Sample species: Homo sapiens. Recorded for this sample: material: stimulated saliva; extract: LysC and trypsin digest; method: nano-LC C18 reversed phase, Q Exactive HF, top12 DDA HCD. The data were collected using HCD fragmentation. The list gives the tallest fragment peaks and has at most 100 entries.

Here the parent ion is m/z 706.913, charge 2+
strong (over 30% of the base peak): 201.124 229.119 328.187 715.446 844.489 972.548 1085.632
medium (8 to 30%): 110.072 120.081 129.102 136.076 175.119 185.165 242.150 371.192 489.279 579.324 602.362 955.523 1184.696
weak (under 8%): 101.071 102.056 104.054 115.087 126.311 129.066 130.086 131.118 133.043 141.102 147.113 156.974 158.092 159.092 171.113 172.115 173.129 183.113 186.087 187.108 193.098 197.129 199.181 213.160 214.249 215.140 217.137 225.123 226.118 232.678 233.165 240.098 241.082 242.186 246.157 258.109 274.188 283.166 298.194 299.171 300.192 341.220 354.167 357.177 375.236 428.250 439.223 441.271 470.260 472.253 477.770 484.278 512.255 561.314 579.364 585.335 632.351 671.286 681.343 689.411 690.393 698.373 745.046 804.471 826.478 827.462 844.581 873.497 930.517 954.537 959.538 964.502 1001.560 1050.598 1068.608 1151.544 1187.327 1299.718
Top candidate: DLVIQELINTVR
Est. probability: 99%
Formula: C62H109N17O20
Calculated monoisotopic mass: 1411.8035 Da
Cleavages seen: 10 of 11
From protein: Dynamin-2 (DNM2, P50570)
Position in protein: 429-440
Precursor neutral mass: 1411.811 Da
Marked peaks:
175.119 y1
274.188 y2
375.236 y3
489.279 y4
602.362 y5
715.446 y6
844.489 y7
972.548 y8
1085.632 y9
1184.696 y10
229.119 b2
328.187 b3
441.271 b4
698.373 b6
158.092 y1-NH3
472.253 y4-NH3
585.335 y5-NH3
826.478 y7-H2O
827.462 y7-NH3
954.537 y8-H2O
955.523 y8-NH3
477.770 y8-H2O^2+
1068.608 y9-NH3
681.343 b6-NH3
201.124 a2
300.192 a3
185.165 internal LV-CO
213.160 internal LV
240.098 internal QE-H2O
242.150 internal IQ
258.109 internal QE
341.220 internal VIQ
371.192 internal IQE
428.250 internal INTV
470.260 internal VIQE
484.278 internal IQEL
101.071 imm Q
102.056 imm E